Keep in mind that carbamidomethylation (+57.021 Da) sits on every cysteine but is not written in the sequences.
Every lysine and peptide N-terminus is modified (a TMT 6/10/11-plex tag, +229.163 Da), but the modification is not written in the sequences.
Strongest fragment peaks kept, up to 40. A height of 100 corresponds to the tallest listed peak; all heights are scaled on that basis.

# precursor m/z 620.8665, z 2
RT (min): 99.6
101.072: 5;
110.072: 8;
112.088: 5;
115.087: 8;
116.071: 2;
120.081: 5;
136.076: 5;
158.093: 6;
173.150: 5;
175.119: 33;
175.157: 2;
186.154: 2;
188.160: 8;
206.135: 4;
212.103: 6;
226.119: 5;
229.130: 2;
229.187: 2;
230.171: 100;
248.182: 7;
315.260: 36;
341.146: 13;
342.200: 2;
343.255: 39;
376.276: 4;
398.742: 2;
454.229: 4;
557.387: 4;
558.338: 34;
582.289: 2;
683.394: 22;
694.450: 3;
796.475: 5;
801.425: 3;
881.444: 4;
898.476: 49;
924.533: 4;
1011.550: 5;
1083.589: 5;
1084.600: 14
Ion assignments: 101.07 [Imm-Q], 112.09 [Imm-R-17], 158.09 [y1-17], 175.12 [y1], 226.12 [int. PQ], 229.13 [y2-17], 230.17 [cleaved tag], 315.26 [a1], 341.15 [int. PQD], 343.26 [b1], 454.23 [int. PQDL], 558.34 [y5], 582.29 [int. PQDLQ], 683.39 [b4], 796.48 [b5], 801.43 [y7], 881.44 [y8-17], 898.48 [y8], 924.53 [b6]
Possible sequences:
1. LPQDLQAAR [99%]
Mods: only the fixed ones
Calculated mass: 1239.7138 Da
Matched intensity: 78%
Backbone bonds with an ion: 6 of 8
Specificity: one end was not made by the enzyme
Order not shown by the fragments: Q3-D4

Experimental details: This sample is of Mus musculus origin. Sample conditions: material: pancreatic islets; extract: acyl-RAC palmitoylated protein enrichment. Proteins were digested with trypsin. Acquisition instrument: Q Exactive HF.